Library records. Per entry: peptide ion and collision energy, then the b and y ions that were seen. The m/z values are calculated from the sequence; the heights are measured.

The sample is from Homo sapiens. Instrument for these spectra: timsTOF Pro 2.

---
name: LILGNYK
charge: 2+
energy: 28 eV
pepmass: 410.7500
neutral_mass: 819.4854
mz: [310.1761, 340.2595, 424.2191, 481.2405, 594.3246, 707.4086]
intensity: [79, 31, 76, 100, 32, 39]
assignment: ["y(2)", "b(3)", "y(3)", "y(4)", "y(5)", "y(6)"]

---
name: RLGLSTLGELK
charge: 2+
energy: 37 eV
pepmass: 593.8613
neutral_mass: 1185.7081
mz: [260.1969, 389.2395, 440.2980, 446.2609, 527.3300, 559.3450, 628.3777, 660.3926, 741.4617, 747.4247, 798.4832, 927.5258, 1030.6143, 1040.6099]
intensity: [37, 15, 71, 20, 29, 21, 22, 10, 22, 30, 21, 100, 18, 32]
assignment: ["y(2)", "y(3)", "b(4)", "y(4)", "b(5)", "y(5)", "b(6)", "y(6)", "b(7)", "y(7)", "b(8)", "b(9)", "y(10)", "b(10)"]

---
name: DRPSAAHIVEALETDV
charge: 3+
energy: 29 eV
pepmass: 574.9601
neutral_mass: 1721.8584
mz: [233.1132, 272.1353, 334.1609, 368.1803, 474.2565, 538.7778, 574.2964, 576.2875, 598.2944, 630.8384, 647.3246, 695.3597, 735.3533, 776.3672, 803.3970, 848.4373, 947.5057, 1076.5483, 1147.5854, 1260.6696]
intensity: [41, 56, 53, 81, 72, 34, 100, 71, 66, 32, 42, 49, 20, 62, 41, 26, 29, 30, 27, 21]
assignment: ["y(2)", "b(2)", "y(3)", "b(7)^2", "b(9)^2", "b(10)^2", "b(11)^2", "y(5)", "b(6)", "b(12)^2", "y(6)", "b(13)^2", "b(7)", "y(7)", "b(15)^2", "b(8)", "b(9)", "b(10)", "b(11)", "b(12)"]

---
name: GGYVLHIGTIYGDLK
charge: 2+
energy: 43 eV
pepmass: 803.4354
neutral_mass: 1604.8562
mz: [260.1969, 278.1135, 375.2238, 377.1819, 432.2453, 490.2660, 595.3086, 627.3250, 708.3926, 740.4090, 797.4305, 809.4404, 866.4618, 898.4781, 979.5459, 1011.5622, 1116.6047, 1174.6255, 1229.6888, 1231.6470, 1328.7573, 1346.6740, 1459.7579]
intensity: [31, 45, 47, 63, 16, 23, 80, 41, 7, 69, 18, 11, 100, 23, 69, 31, 38, 11, 22, 23, 22, 15, 11]
assignment: ["y(2)", "b(3)", "y(3)", "b(4)", "y(4)", "b(5)", "y(5)", "b(6)", "y(6)", "b(7)", "b(8)", "y(7)", "y(8)", "b(9)", "y(9)", "b(10)", "y(10)", "b(11)", "y(11)", "b(12)", "y(12)", "b(13)", "b(14)"]

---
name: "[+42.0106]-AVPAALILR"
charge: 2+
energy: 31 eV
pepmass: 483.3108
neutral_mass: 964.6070
mz: [288.2030, 310.1761, 401.2871, 514.3712, 585.4083, 656.4454, 753.4981]
intensity: [58, 88, 79, 64, 74, 93, 100]
assignment: ["y(2)", "b(3)", "y(3)", "y(4)", "y(5)", "y(6)", "y(7)"]

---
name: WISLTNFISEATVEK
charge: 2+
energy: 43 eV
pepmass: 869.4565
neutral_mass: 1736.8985
mz: [300.1707, 387.2027, 476.2715, 500.2867, 547.3086, 601.3344, 676.3512, 715.3774, 763.3832, 862.4457, 876.4673, 1023.5357, 1137.5786, 1238.6263, 1438.7424]
intensity: [77, 32, 68, 39, 11, 69, 80, 43, 53, 30, 100, 37, 65, 31, 32]
assignment: ["b(2)", "b(3)", "y(4)", "b(4)", "y(5)", "b(5)", "y(6)", "b(6)", "y(7)", "b(7)", "y(8)", "y(9)", "y(10)", "y(11)", "y(13)"]

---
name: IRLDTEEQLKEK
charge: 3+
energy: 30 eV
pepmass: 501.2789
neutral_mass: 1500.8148
mz: [404.2504, 498.3035, 517.3344, 599.3511, 728.3937, 774.4356, 857.4363]
intensity: [93, 93, 100, 75, 52, 39, 87]
assignment: ["y(3)", "b(4)", "y(4)", "b(5)", "b(6)", "y(6)", "b(7)"]

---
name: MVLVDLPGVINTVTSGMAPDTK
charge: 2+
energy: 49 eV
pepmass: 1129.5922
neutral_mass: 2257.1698
mz: [344.2002, 443.2686, 460.2402, 531.2773, 558.2956, 671.3796, 719.3392, 806.3713, 825.4539, 907.4189, 924.5223, 1006.4874, 1037.6063, 1151.6493, 1221.5780, 1334.6620, 1433.7305, 1452.8131, 1490.7520, 1587.8047]
intensity: [76, 58, 49, 32, 67, 100, 74, 49, 7, 80, 54, 69, 56, 33, 35, 43, 15, 39, 36, 47]
assignment: ["b(3)", "b(4)", "y(4)", "y(5)", "b(5)", "b(6)", "y(7)", "y(8)", "b(8)", "y(9)", "b(9)", "y(10)", "b(10)", "b(11)", "y(12)", "y(13)", "y(14)", "b(14)", "y(15)", "y(16)"]